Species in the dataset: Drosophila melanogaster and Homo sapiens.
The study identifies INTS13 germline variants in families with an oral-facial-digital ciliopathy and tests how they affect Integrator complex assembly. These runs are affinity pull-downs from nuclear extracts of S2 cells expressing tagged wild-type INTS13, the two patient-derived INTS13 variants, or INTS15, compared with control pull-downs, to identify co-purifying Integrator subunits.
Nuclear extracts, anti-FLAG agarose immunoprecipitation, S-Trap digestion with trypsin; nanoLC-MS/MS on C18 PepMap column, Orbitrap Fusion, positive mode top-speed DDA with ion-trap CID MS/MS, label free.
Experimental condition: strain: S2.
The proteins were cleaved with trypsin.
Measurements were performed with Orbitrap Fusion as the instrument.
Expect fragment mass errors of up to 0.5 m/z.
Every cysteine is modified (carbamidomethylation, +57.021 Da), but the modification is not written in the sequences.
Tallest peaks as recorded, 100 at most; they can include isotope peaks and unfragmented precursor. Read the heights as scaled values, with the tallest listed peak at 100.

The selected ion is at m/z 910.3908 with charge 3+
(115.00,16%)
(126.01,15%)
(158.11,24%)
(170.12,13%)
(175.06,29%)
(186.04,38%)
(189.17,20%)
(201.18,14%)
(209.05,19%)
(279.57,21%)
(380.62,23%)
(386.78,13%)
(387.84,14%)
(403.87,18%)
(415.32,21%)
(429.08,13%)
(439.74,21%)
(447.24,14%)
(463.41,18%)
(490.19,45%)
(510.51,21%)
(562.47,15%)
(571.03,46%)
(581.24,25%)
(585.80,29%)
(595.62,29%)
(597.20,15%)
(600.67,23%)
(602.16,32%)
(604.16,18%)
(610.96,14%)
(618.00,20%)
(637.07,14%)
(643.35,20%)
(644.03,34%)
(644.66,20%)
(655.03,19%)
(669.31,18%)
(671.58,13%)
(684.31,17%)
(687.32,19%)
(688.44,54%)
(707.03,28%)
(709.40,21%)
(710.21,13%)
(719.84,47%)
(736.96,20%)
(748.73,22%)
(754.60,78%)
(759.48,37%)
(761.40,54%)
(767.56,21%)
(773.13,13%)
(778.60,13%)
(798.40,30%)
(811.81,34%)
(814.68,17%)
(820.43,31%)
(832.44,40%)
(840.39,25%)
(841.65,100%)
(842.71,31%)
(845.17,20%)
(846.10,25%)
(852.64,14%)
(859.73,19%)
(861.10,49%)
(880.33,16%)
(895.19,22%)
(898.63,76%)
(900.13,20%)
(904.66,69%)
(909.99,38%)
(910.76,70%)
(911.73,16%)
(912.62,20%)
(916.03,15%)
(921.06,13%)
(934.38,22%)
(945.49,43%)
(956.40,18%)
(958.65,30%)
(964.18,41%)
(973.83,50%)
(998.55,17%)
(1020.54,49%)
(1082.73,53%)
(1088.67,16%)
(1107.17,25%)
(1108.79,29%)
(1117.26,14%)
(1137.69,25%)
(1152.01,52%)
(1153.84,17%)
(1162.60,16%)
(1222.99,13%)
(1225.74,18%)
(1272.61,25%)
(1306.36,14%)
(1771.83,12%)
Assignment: NASNQMHVHDTASNDSNSNTNSIDR
Estimated confidence: very high, 99%
Mods: none; Formula: C104H165N39O46S; Calculated mass: 2728.1492 Da; Precursor error: +0.5 ppm; Share of listed intensity explained: 22%; Cleavages seen: 11 of 24; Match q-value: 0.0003; From protein: E3 ubiquitin-protein ligase RING1 (Sce, Q9VB08); Stretches of unproven order: N1-A2, S3-H7, V8-D10, T11-A12, S13-N14, S18-T20, S22-D24
Interpreted peaks:
- a2 or y1-17, 158.11
- y1, 175.06
- b2, 186.04
- y4, 490.19
- b9^2 or y9^2, 510.51
- y5, 604.16
- y6-18, 687.32
- b20^3, 709.40
- b14^2, 754.60
- y15^2, 798.40
- b15^2, 811.81
- b24^3, 852.64
- prec-18^3, 904.66
- b17^2, 912.62
- y18^2, 973.83
- y9, 1020.54
- y23^2, 1272.61
- b12, 1306.36